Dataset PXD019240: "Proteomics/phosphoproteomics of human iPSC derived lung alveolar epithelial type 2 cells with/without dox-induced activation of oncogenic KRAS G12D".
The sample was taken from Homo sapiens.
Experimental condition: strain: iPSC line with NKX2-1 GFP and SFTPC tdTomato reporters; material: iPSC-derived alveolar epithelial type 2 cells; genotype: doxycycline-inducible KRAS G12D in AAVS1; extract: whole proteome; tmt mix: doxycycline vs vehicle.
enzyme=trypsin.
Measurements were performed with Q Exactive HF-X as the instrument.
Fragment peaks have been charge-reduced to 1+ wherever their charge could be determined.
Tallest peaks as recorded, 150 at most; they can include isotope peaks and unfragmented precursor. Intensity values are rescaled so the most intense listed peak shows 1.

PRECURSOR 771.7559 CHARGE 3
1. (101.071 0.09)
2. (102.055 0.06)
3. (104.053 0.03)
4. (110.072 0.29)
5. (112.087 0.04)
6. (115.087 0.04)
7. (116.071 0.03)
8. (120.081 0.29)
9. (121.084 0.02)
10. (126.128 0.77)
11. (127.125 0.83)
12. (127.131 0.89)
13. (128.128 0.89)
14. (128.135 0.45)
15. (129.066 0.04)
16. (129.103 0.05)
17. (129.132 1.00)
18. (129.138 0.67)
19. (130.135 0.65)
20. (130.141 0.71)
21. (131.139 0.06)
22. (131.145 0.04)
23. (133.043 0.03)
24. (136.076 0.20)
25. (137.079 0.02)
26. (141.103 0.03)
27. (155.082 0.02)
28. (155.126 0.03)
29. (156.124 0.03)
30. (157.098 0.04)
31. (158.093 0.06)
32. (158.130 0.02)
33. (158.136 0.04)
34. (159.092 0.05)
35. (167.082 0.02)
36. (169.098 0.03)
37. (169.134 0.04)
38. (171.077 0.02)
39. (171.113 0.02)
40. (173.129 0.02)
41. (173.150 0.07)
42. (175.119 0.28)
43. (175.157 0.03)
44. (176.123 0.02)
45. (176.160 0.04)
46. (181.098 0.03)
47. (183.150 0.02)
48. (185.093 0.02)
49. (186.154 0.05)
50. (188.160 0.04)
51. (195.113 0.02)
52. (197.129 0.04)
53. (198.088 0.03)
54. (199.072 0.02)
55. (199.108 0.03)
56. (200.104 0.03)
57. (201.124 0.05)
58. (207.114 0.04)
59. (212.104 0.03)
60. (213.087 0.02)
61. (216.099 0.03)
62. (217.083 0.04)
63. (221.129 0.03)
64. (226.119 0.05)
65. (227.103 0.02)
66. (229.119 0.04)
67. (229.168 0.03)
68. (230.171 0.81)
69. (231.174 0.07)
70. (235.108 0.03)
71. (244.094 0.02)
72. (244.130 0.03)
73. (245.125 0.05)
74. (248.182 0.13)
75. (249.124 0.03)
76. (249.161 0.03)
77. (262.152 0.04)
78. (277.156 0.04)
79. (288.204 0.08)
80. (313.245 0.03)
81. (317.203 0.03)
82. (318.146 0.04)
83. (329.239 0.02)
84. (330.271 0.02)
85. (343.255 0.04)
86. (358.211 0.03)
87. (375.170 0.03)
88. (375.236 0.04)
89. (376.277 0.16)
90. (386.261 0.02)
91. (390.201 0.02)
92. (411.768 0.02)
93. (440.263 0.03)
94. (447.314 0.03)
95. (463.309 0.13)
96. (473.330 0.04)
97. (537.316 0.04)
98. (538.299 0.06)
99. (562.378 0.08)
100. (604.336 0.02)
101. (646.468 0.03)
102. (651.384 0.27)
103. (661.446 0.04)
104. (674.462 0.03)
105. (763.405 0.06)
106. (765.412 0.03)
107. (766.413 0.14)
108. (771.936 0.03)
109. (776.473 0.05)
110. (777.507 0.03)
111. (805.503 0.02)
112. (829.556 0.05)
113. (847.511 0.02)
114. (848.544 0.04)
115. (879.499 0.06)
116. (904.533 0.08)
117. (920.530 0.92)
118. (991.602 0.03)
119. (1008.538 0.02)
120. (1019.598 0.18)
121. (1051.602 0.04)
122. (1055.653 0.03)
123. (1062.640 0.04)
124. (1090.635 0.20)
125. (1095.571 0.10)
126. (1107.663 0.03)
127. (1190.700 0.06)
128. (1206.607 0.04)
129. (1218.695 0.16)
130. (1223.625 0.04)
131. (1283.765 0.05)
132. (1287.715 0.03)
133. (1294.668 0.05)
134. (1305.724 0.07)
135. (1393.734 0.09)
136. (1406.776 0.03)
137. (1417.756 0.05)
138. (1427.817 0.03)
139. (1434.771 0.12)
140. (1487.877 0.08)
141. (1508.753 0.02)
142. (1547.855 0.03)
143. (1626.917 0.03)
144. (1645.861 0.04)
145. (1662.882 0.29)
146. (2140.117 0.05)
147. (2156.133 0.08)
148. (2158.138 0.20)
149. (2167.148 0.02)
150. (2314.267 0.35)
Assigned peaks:
175.119  y1
262.152  y2
375.236  y3
538.299  y4
651.384  y5
766.413  y6
879.499  y7
1008.538  y8
1095.571  y9
1223.625  y10
1294.668  y11
1393.734  y12
1508.753  y13
317.203  b1
674.462  b2
805.503  b3
920.530  b4
1019.598  b5
1090.635  b6
1218.695  b7
1305.724  b8
1434.771  b9
1547.855  b10
1662.882  b11
158.093  y1-NH3
245.125  y2-NH3
358.211  y3-NH3
1206.607  y10-NH3
1287.715  b8-H2O
1417.756  b9-NH3
1645.861  b11-NH3
646.468  a2
777.507  a3
991.602  a5
1062.640  a6
1190.700  a7
1406.776  a9
171.113  int(VA)
173.129  int(LS-CO)
198.088  int(QS-H2O)
199.072  int(SE-H2O)
200.104  int(AQ)
201.124  int(LS)
216.099  int(QS)
217.083  int(SE)
229.119  int(LD)
249.161  int(IY-CO)
277.156  int(IY)
604.336  int(K[+229.1629]MD)
101.071  Imm-Q
102.055  Imm-E
104.053  Imm-M
112.087  Imm-R-NH3
136.076  Imm-Y
230.171  intact tag
126.128  reporter ion
127.125  reporter ion
127.131  reporter ion
128.128  reporter ion
128.135  reporter ion
129.132  reporter ion
129.138  reporter ion
130.135  reporter ion
130.141  reporter ion
131.139  reporter ion
131.145  reporter ion
137.079  Imm-Y iso1
176.123  y1 iso1
231.174  intact tag iso1
ID: [+229.1629]-SK[+229.1629]MDVAQSELDIYLSR (confident, 99%)
Molecular formula: C95[13C]8H171N23[15N]2O32S | Monoisotopic mass: 2312.2452 Da | Backbone bonds with an ion: 15 of 15 | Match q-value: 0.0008 | From protein: Structural maintenance of chromosomes protein 4 (SMC4, Q9NTJ3) | Position in protein: 497-512 | Measured neutral mass: 2312.246 Da | Order taken from the database: none